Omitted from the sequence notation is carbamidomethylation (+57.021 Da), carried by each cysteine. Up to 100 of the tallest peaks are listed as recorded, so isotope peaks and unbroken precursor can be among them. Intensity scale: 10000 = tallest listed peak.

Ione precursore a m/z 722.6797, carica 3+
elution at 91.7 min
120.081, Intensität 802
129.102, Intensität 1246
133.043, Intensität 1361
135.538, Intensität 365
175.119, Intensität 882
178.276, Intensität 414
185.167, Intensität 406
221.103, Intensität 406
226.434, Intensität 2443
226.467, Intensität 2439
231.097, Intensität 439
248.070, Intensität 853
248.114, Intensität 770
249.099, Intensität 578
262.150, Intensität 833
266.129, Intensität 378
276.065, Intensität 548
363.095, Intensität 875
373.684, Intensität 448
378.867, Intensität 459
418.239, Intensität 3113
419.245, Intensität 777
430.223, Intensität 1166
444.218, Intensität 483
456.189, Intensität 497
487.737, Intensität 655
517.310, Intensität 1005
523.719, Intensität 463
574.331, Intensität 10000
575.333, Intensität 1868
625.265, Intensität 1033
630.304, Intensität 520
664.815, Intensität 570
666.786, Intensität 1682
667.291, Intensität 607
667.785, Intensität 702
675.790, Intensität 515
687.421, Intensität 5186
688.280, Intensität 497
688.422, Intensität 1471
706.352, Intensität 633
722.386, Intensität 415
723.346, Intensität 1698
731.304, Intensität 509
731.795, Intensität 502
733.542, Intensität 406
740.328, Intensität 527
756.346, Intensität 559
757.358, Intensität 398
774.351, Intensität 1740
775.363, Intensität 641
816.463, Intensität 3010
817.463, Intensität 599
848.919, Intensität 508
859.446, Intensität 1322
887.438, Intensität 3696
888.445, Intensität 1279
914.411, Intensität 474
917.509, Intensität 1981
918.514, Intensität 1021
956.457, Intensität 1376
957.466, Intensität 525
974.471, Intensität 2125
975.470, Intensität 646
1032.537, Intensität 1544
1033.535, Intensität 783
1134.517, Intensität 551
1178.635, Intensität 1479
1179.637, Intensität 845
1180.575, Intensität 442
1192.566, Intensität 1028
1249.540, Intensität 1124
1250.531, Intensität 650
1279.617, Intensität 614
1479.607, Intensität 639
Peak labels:
175.119 → y1
262.150 → y2
418.239 → y4
517.310 → y5
574.331 → y6
687.421 → y7
816.463 → y8
917.509 → y9
1032.537 → y10
1192.566 → y11
1279.617 → y12
630.304 → b6
774.351 → b8
887.438 → b9
444.218 → b9++
974.471 → b10
487.737 → b10++
1134.517 → b11
1249.540 → b12
625.265 → b12++
675.790 → b13++
1479.607 → b14
756.346 → b8-H2O
956.457 → b10-H2O
666.786 → b13-H2O++
731.304 → b14-H2O++
731.795 → b14-NH3++
859.446 → a9
231.097 → internal TE
248.070 → internal SC
276.065 → internal CN[Deamidated]
363.095 → internal SCN[Deamidated]
120.081 → imm F
133.043 → imm C(cam)
419.245 → y4 M+1
575.333 → y6 M+1
667.291 → b13-H2O++ M+1
688.422 → y7 M+1
817.463 → y8 M+1
888.445 → b9 M+1
918.514 → y9 M+1
957.466 → b10-H2O M+1
975.470 → b10 M+1
1033.535 → y10 M+1
Candidates:
* FGPRGDGSLSCN[Deamidated]TEIGVGVSR (confidence 99%)
Modified residues: deamidation on N12 | Molecular formula: C89H144N28O33S | Calculated mass: 2165.0171 Da | Share of listed intensity explained: 73% | Backbone bonds with an ion: 13 of 20 | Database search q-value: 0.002 | From protein: Fibrillin-2 (FBN2, P35556) | Location: 1583-1603 | Taxon: Homo sapiens

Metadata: The sample analysed here came from Homo sapiens. Sample conditions: material: decellularized placental extracellular matrix. The proteins underwent trypsin digestion. The spectra were recorded on Orbitrap Exploris 480.